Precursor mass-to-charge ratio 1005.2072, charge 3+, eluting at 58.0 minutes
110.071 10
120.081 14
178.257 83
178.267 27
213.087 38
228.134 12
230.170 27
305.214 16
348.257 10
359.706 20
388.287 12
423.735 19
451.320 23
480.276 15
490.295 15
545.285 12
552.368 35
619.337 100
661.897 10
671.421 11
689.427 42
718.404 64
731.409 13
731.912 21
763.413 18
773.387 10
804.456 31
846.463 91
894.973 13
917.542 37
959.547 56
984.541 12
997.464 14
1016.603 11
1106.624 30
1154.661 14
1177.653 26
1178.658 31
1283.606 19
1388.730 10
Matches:
1. (+304.21)-GGAEVQIFAPDVPQM(+15.99)HVIDHTK(+304.21), probability 0.99
Formula: C122[13C]14H215N31[15N]4O39S
Error: +0.3 ppm
Explained intensity: 69%
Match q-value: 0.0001
Precursor neutral mass: 3012.600 Da
Order taken from the database: G1-A3, P10-V12, P13-H16
Peak annotations:
110.071 10 Imm-H
120.081 14 Imm-F
178.257 83 none
178.267 27 none
213.087 38 int. PD
228.134 12 int. VQ
230.170 27 none
305.214 16 tag ion
348.257 10 none
359.706 20 none
388.287 12 none
423.735 19 none
451.320 23 y1
480.276 15 none
490.295 15 b3
545.285 12 none
552.368 35 y2
619.337 100 b4
661.897 10 none
671.421 11 y3-H2O
689.427 42 y3
718.404 64 b5
731.409 13 y10-CH4SO^2
731.912 21 y10-CH4SO^2 iso1
763.413 18 y10^2
773.387 10 none
804.456 31 y4
846.463 91 b6
894.973 13 none
917.542 37 y5
959.547 56 b7
984.541 12 none
997.464 14 none
1016.603 11 y6
1106.624 30 b8
1154.661 14 none
1177.653 26 b9
1178.658 31 b9 iso1
1283.606 19 none
1388.730 10 none

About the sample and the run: Source species: Mus musculus. Sample details: material: heart. The protein sample was treated with trypsin for digestion. Spectra from Orbitrap Fusion Lumos, fragmentation method HCD.